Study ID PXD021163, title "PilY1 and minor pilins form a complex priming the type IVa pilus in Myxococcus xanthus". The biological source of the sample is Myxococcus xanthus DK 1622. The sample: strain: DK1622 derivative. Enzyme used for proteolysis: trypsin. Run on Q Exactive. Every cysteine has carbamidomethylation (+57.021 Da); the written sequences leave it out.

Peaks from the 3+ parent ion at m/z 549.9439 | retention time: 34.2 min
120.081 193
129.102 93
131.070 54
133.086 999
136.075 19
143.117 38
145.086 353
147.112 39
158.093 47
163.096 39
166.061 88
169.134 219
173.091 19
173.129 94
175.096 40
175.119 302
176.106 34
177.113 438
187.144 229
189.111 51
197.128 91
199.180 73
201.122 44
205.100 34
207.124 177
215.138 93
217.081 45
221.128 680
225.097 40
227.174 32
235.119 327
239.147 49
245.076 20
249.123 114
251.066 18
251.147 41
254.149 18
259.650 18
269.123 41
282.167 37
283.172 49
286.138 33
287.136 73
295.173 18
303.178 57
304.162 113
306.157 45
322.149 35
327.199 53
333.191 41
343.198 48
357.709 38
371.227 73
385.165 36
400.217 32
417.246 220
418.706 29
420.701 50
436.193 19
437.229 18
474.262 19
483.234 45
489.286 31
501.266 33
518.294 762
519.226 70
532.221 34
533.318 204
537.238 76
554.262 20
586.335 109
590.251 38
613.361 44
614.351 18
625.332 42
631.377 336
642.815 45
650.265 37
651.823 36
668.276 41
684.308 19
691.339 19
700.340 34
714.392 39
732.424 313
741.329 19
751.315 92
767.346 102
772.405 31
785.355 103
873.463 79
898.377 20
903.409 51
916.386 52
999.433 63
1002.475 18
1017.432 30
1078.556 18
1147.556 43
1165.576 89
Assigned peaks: y4 (518.294), a2 (221.128), y5 (631.377), PH internal (235.119), y6 (732.424), y1 (175.119), TL-CO internal (187.144), y3 (417.246), imm. F (120.081), PH-CO internal (207.124), b2 (249.123), y2 (304.162), b8 (785.355), b8-H2O (767.346), TL internal (215.138), TL-H2O internal (197.128), y11 (1165.576), PHSGGT internal (537.238), y2-NH3 (287.136), b10-H2O (999.433), b9 (916.386), y1-NH3 (158.093), b4 (483.234), y12-H2O++ (642.815), y5-H2O (613.361), y11-H2O (1147.556), HS internal (225.097), y6-H2O++ (357.709), y12++ (651.823), PHS internal (322.149), y13++ (700.340), y4-NH3 (501.266), y3-NH3 (400.217), b10 (1017.432), b9-H2O (898.377), y13-H2O++ (691.339), b7 (684.308), PHSGG internal (436.193), y5-NH3 (614.351), y10 (1078.556), y4++ (259.650)
First choice: TFPHSGGTMTLTLER
Chance of being right: 0.99
Mods: none; Chemical formula: C71H114N20O23S; Calculated mass: 1646.8086 Da; Precursor mass error: +0.7 ppm; Explained intensity: 53%; Protein: Uncharacterized protein (MXAN_4641, Q1D3G6); Location: 80-94; Stretches of unproven order: T1-F2